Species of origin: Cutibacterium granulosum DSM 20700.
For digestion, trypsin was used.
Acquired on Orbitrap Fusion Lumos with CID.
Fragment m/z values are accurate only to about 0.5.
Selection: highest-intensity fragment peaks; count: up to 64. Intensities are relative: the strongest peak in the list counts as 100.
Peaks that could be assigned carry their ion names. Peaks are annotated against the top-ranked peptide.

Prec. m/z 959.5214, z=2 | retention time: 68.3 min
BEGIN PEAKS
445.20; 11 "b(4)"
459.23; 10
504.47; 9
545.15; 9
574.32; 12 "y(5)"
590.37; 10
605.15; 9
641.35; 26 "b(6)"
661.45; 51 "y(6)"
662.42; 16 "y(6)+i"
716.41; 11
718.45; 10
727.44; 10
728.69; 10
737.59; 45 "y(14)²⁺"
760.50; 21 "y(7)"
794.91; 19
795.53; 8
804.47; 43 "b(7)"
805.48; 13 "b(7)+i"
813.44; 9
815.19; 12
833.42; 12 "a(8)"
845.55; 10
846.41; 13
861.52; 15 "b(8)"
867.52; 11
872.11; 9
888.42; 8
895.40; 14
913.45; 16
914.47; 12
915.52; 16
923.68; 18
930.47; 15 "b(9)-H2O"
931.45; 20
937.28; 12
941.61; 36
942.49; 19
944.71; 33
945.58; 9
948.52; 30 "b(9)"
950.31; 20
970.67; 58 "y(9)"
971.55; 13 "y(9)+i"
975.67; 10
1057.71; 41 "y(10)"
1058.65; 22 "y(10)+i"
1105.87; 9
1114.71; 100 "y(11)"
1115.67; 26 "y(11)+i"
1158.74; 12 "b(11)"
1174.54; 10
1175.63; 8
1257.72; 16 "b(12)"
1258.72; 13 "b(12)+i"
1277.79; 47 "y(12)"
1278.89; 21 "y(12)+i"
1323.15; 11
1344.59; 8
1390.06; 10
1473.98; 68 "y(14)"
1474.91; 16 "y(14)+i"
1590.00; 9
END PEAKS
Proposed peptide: VMVDPVYGSPLVSQLVSK
Probability correct: 0.99
Modified residues: none
Monoisotopic mass: 1917.0281 Da
Precursor mass error: +0.1 ppm
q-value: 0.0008
Neutral mass: 1917.028 Da
Cleavage: one end was not made by the enzyme
Order taken from the database: V1-D4, P5-V6, P10-L11, Q14-K18